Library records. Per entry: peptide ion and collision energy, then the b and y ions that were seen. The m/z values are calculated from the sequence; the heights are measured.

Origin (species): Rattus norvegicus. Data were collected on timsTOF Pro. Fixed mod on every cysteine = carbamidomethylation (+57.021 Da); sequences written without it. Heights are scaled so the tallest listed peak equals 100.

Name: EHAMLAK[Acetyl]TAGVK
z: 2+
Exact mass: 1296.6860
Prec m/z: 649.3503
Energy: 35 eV
     Peak m/z    I(rel) [%]           Ion
=========================================
      246.181            19            y2
      267.109            59            b2
      303.203             8            y3
      338.146            30            b3
      374.240            18            y4
      469.186            42            b4
      475.287            42            y5
      582.270            34            b5
      645.393            56            y6
      653.308            19            b6
      716.430           100            y7
      823.413            23            b7
      829.514            20            y8
      924.461             8            b8
      960.555            22            y9
     1031.592            93           y10
     1052.519            16           b10
     1151.588            14           b11
//

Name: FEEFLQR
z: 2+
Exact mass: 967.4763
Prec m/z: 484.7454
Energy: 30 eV
     Peak m/z    I(rel) [%]           Ion
=========================================
      277.118            15            b2
      303.178             9            y2
      406.161             9            b3
      416.262            20            y3
      553.229             2            b4
      563.330            38            y4
      692.373           100            y5
      821.415            61            y6
//

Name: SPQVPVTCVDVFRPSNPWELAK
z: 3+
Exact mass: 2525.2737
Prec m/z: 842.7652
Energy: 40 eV
     Peak m/z    I(rel) [%]           Ion
=========================================
      218.150            38            y2
      313.151           100            b3
      412.219            34            b4
      509.272            28            b5
      608.340            16            b6
      722.391            25         y12²⁺
      743.409            25            y6
      909.454            26         y15²⁺
      944.484            39            y8
      959.978            30         y16²⁺
     1058.038            64         y18²⁺
     1107.572            38         y19²⁺
     1171.602            37         y20²⁺
//

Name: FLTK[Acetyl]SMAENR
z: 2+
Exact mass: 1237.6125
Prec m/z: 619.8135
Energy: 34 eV
     Peak m/z    I(rel) [%]           Ion
=========================================
      261.160            25            b2
      289.162            21            y2
      362.207            14            b3
      418.204            14            y3
      489.242            26            y4
      532.313             4            b4
      619.345            16            b5
      620.282            51            y5
      707.314           100            y6
      750.385            20            b6
      821.423            12            b7
      877.420            31            y7
      978.467            67            y8
//

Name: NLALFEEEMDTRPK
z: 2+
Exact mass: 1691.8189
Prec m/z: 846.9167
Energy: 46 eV
     Peak m/z    I(rel) [%]           Ion
=========================================
      228.134            73            b2
      244.166           100            y2
      299.171            58            b3
      412.255            16            b4
      501.314            61            y4
      616.341            58            y5
      688.366            23            b6
      747.382            62            y6
      876.424            49            y7
      946.452            55            b8
     1005.467             8            y8
     1077.492             7            b9
     1134.510            57            y9
     1281.578            27           y10
     1394.662             8           y11
     1465.699            17           y12
//

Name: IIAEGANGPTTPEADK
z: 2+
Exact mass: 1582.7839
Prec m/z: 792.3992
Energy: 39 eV
     Peak m/z    I(rel) [%]           Ion
=========================================
      227.175            16            b2
      262.140            14            y2
      298.213            24            b3
      333.177            17            y3
      427.255            27            b4
      462.219            10            y4
      484.277            12            b5
      555.314            20            b6
      559.272           100            y5
      660.320            26            y6
      669.357            13            b7
      726.378            27            b8
      761.368             6            y7
      823.431             6            b9
      858.420            39            y8
      915.442            49            y9
      924.479             7           b10
     1025.526            12           b11
     1029.485            13           y10
     1100.522            11           y11
     1157.543            26           y12
     1251.622             5           b13
     1286.586             5           y13
     1322.659             3           b14
     1357.623            17           y14
     1470.707             1           y15
//

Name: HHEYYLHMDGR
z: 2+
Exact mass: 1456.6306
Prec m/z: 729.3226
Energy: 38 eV
     Peak m/z    I(rel) [%]           Ion
=========================================
      232.140            76            y2
      275.125           100            b2
      404.168            98            b3
      478.208            38            y4
      615.267            60            y5
      728.351            46            y6
      730.294            63            b5
      843.378            56            b6
      891.414            68            y7
      980.437            69            b7
     1054.478            28            y8
     1183.520            80            y9
     1226.505            41            b9
     1320.579            69           y10
//